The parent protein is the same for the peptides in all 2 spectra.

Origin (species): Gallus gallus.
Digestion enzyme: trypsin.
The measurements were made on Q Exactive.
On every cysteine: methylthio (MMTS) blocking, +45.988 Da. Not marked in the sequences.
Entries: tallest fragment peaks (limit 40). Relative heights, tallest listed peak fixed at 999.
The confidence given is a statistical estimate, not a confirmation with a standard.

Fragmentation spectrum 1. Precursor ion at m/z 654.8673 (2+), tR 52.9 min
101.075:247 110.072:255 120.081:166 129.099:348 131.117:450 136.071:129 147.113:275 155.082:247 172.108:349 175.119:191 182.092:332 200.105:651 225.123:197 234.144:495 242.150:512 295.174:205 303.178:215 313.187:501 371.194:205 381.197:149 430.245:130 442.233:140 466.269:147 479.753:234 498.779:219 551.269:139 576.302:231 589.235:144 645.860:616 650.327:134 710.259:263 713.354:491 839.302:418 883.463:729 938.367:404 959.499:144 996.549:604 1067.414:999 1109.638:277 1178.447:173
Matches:
- QAILGIHNEVSK | 99%
What each peak is:
y8 883.463
b2 200.105
precursor-18^2+ 645.860
y9 996.549
b3 313.187
y2 234.144
y6 713.354
a2 172.108
b2-18 182.092
y10 1109.638
y1 147.113
imm H 110.072
b9-18^2+ 479.753
y5 576.302
y9^2+ 498.779
b3-18 295.174
b5-17 466.269
b9-17 959.499
y8^2+ 442.233
Likely also present: LQEVECEEQR/2 at m/z 654.78, with y1 175.119, b2 242.150, y2 303.178, b3 371.194, y5 710.259, y6 839.302, y7 938.367, y8 1067.414

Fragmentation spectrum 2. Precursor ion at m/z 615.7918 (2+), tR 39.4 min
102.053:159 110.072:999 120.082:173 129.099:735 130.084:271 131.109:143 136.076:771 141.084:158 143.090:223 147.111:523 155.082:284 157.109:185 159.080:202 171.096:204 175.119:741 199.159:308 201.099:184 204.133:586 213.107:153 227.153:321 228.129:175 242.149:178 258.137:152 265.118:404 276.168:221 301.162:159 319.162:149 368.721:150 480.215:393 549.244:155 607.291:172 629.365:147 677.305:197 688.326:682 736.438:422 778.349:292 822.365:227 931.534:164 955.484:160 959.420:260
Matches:
- ASIHESWTDGK | 99%
What each peak is:
imm H 110.072
y2 204.133
y1 147.111
y8^2+ 480.215
y8 959.420
y7 822.365
b2 159.080
b6-18 607.291
y3 319.162

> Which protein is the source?
Alpha-actinin-1 (ACTN1, P05094).

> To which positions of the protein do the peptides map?
ASIHESWTDGK (404-414), QAILGIHNEVSK (567-578).

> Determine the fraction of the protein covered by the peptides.
Residue count: 23 covered of 893 total (3%).